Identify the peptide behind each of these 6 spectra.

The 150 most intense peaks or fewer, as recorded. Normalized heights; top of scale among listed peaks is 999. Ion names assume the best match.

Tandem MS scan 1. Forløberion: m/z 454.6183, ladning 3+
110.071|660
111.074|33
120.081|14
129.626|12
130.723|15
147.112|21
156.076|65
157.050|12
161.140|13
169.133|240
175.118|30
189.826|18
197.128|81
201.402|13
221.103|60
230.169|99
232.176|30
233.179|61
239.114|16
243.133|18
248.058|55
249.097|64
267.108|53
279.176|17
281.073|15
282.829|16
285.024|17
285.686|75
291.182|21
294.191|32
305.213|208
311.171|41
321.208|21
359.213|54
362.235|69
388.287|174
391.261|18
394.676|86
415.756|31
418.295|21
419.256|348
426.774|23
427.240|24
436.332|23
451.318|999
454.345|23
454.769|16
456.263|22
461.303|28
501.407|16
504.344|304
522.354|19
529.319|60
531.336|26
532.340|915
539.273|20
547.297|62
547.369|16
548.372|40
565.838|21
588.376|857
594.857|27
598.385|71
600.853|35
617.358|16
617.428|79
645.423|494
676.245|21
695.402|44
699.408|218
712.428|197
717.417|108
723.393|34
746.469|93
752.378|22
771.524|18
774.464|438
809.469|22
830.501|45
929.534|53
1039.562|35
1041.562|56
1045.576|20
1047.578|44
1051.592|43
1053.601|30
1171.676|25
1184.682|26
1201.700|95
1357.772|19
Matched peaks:
m/z 451.318: y1
m/z 588.376: y2
m/z 717.417: y3
m/z 359.213: y3²⁺
m/z 830.501: y4
m/z 415.756: y4²⁺
m/z 362.235: b1
m/z 419.256: b2
m/z 532.340: b3
m/z 645.423: b4
m/z 774.464: b5
m/z 456.263: b6²⁺
m/z 699.408: y3-H2O
m/z 391.261: a2
m/z 504.344: a3
m/z 617.428: a4
m/z 746.469: a5
m/z 239.114: int. EH-CO
m/z 243.133: int. LE
m/z 249.097: int. EH-H2O
m/z 267.108: int. EH
m/z 110.071: H immonium
m/z 305.213: tag ion
m/z 111.074: H immonium 13C
Possible identities:
1. (+304.21)-GGLLEHK(+304.21)	high
Bonds covered: 6 of 6
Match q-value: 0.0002

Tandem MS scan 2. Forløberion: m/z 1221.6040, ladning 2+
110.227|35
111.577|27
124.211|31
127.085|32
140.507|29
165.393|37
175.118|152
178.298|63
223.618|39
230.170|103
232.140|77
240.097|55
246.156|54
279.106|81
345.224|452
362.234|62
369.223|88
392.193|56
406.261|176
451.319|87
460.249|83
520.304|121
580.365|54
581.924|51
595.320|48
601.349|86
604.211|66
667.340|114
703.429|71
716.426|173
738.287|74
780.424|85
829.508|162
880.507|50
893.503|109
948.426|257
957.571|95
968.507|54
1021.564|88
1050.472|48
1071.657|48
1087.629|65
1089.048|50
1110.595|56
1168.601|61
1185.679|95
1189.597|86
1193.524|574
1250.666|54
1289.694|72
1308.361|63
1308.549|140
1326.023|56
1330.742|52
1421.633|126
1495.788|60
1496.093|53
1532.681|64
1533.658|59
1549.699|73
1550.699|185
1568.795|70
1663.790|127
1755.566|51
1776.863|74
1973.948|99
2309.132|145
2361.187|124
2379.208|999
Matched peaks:
m/z 175.118: y1
m/z 232.140: y2
m/z 345.224: y3
m/z 460.249: y4
m/z 738.287: y6
m/z 948.426: y8
m/z 1193.524: y11
m/z 1308.549: y12
m/z 1421.633: y13
m/z 1549.699: y14
m/z 406.261: b1
m/z 520.304: b2
m/z 667.340: b3
m/z 780.424: b4
m/z 893.503: b5
m/z 1021.564: b6
m/z 1532.681: y14-NH3
m/z 716.426: b4-CH4SO
m/z 829.508: b5-CH4SO
m/z 957.571: b6-CH4SO
m/z 1185.679: b8-CH4SO
m/z 1189.597: prec-CH4SO²⁺
m/z 604.211: int. PIC[+45.9877]ED
Possible identities:
1. [+304.2071]-TNM[+15.9949]LLQLDGSTPIC[+45.9877]EDIGR	fairly high
Protein's organism: Mus musculus

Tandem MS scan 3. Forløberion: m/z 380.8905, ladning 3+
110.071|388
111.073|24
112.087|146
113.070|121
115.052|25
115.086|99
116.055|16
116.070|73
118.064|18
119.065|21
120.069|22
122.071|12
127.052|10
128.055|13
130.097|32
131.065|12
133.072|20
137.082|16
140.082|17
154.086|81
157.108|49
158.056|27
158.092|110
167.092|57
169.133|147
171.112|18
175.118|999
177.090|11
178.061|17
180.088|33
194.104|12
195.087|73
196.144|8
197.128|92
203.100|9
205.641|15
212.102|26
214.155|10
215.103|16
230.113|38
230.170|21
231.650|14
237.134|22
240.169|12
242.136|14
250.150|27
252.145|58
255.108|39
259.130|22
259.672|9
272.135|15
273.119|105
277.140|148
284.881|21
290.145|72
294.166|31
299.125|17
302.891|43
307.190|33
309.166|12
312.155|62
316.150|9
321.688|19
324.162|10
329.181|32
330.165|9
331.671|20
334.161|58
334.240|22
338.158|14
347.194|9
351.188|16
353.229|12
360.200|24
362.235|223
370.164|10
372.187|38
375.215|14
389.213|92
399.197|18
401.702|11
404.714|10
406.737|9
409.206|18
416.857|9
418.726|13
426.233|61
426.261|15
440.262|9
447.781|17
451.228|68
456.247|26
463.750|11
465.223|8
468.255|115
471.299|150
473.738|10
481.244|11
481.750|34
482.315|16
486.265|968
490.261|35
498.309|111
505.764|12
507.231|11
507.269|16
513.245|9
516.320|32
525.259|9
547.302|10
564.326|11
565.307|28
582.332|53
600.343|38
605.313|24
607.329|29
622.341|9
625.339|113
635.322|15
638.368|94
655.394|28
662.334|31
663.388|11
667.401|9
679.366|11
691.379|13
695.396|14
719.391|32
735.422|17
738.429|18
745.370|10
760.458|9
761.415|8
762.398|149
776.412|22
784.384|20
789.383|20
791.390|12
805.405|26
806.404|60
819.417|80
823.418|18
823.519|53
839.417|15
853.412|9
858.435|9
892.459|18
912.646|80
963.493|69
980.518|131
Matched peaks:
m/z 175.118: y1
m/z 290.145: y2
m/z 389.213: y3
m/z 486.265: y4
m/z 321.688: y5²⁺
m/z 362.235: b1
m/z 250.150: b2²⁺
m/z 655.394: b3
m/z 426.261: b5²⁺
m/z 157.108: y1-H2O
m/z 158.092: y1-NH3
m/z 272.135: y2-H2O
m/z 273.119: y2-NH3
m/z 372.187: y3-NH3
m/z 468.255: y4-H2O
m/z 625.339: y5-NH3
m/z 761.415: y6-H2O
m/z 762.398: y6-NH3
m/z 638.368: b3-NH3
m/z 735.422: b4-NH3
m/z 334.240: a1
m/z 471.299: a2
m/z 375.215: prec-NH3³⁺
m/z 169.133: int. PV-CO
m/z 197.128: int. PV
m/z 215.103: int. VD
m/z 294.166: int. HR
m/z 312.155: int. PVD
m/z 353.229: int. RPV
m/z 110.071: H immonium
m/z 112.087: R-NH3 immonium
Possible identities:
1. (+304.21)-GHRPVDR	high
Bonds covered: 6 of 6
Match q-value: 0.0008
Protein's organism: Mus musculus

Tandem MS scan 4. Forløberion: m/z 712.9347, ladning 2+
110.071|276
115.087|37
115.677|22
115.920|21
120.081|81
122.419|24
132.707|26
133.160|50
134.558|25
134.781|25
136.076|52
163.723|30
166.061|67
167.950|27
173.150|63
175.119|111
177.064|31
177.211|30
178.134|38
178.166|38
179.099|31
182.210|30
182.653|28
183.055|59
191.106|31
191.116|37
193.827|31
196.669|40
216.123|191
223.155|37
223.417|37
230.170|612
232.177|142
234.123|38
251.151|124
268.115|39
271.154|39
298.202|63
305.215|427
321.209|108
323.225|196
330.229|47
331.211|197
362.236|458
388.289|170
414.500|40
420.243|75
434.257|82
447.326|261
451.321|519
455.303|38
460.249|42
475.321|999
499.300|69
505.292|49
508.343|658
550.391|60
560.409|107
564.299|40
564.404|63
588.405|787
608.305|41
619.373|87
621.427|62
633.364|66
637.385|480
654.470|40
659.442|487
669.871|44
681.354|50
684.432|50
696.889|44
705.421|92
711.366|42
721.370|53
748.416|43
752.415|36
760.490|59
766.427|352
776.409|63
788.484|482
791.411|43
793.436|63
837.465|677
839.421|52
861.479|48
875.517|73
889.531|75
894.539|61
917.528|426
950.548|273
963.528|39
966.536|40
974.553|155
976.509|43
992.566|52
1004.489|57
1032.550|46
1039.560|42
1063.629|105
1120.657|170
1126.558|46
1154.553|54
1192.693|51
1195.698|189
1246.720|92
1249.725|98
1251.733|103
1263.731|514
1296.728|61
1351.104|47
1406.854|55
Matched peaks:
m/z 451.321: y1
m/z 508.343: y2
m/z 637.385: y3
m/z 766.427: y4
m/z 837.465: y5
m/z 950.548: y6
m/z 1063.629: y7
m/z 362.236: b1
m/z 475.321: b2
m/z 588.405: b3
m/z 659.442: b4
m/z 788.484: b5
m/z 917.528: b6
m/z 974.553: b7
m/z 619.373: y3-H2O
m/z 748.416: y4-H2O
m/z 447.326: a2
m/z 560.409: a3
m/z 760.490: a5
m/z 889.531: a6
m/z 305.215: tag ion
Possible identities:
1. (+304.21)-GLIAEEGK(+304.21)	high
Bonds covered: 7 of 7
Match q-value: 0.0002
Protein's organism: Mus musculus

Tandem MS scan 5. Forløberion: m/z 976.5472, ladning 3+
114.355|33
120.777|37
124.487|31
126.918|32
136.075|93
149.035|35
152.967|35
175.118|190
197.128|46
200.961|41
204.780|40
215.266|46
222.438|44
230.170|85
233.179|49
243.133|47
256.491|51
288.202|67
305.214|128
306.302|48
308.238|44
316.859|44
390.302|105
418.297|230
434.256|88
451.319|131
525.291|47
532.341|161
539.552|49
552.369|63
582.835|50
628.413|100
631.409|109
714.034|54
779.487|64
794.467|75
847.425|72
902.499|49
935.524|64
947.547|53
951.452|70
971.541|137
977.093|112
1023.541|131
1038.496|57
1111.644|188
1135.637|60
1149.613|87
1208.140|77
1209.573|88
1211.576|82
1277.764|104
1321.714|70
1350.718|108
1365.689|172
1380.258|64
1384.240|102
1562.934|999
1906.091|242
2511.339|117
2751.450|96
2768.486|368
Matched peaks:
m/z 175.118: y1
m/z 288.202: y2
m/z 628.413: y5
m/z 1111.644: y10
m/z 1562.934: y14
m/z 418.297: b1
m/z 532.341: b2
m/z 631.409: b3
m/z 794.467: b4
m/z 1023.541: b6
m/z 1365.689: b9
m/z 390.302: a1
m/z 197.128: int. PV
m/z 136.075: Y immonium
m/z 305.214: tag ion
Possible identities:
1. (+304.21)-INVYNDLNDPVVRPLGSENLLLR	fairly high
Bonds covered: 10 of 22
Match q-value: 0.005

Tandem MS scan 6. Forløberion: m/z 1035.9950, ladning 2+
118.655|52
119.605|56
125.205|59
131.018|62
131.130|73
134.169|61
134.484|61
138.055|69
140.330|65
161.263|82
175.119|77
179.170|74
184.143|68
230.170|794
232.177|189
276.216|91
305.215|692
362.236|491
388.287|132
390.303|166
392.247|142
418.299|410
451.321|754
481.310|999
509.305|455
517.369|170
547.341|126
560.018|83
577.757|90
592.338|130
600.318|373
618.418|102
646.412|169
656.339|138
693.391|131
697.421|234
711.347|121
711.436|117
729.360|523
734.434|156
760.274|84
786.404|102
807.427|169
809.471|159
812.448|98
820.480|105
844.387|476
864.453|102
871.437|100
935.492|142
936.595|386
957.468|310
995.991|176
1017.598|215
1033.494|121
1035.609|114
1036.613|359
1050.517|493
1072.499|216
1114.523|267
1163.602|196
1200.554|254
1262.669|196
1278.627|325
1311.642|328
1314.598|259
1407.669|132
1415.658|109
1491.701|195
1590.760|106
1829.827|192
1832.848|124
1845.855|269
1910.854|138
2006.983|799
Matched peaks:
m/z 451.321: y1
m/z 600.318: y2
m/z 729.360: y3
m/z 844.387: y4
m/z 957.468: y5
m/z 1072.499: y6
m/z 1200.554: y8
m/z 1314.598: y9
m/z 1415.658: y10
m/z 362.236: b1
m/z 509.305: b2
m/z 656.339: b3
m/z 871.437: b5
m/z 1114.523: b8
m/z 711.347: y3-H2O
m/z 592.338: b3-CH4SO
m/z 693.391: b4-CH4SO
m/z 807.427: b5-CH4SO
m/z 864.453: b6-CH4SO
m/z 935.492: b7-CH4SO
m/z 1050.517: b8-CH4SO
m/z 1163.602: b9-CH4SO
m/z 1278.627: b10-CH4SO
m/z 1407.669: b11-CH4SO
m/z 481.310: a2
m/z 305.215: tag ion
Possible identities:
1. [+304.2071]-GFM[+15.9949]TNGADIDEC[+45.9877]K[+304.2071]	fairly high
Protein's organism: Mus musculus

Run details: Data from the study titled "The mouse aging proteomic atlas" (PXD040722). Taxonomy: Mus musculus. Tissue pulverised in liquid nitrogen; whole-tissue lysate in Laemmli buffer or low-soluble fraction after SDS/water washes; S-Trap trypsin digestion, TMT16plex labelling, high-pH RP fractionation; nano-LC C18 on Orbitrap Fusion Lumos, positive DDA. Digestion of the proteins employed trypsin. Acquired on Orbitrap Fusion Lumos.